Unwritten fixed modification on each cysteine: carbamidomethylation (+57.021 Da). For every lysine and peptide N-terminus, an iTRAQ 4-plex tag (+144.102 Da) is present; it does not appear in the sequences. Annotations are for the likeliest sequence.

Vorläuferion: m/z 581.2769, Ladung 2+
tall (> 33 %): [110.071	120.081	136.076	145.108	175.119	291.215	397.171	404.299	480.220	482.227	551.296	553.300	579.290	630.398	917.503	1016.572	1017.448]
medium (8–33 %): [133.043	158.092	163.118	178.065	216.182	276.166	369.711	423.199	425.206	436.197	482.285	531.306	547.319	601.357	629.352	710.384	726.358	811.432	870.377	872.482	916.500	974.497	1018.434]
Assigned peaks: y1 +R = 175.119; y2 +T = 276.166; y3 +C = 436.197; y7 = 870.377; b5 = 726.358; y1-NH3 = 158.092; F immonium = 120.081; C(cam) immonium = 133.043; whole tag = 145.108
Peptide matches:
* FTFADCTR - 0.99
Formula: C48[13C]3H76N13[15N]O15S; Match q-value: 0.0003; Protein: Cytoplasmic dynein 2 heavy chain 1 (Dync2h1, Q45VK7); Position in protein: 1910-1917; Species: Mus musculus

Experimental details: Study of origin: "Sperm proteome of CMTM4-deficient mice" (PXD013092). Organism: Mus musculus. Sample conditions: material: sperm; itraq mix: Cmtm4 knockout and wild type. The protease used was trypsin. Measured on Q Exactive.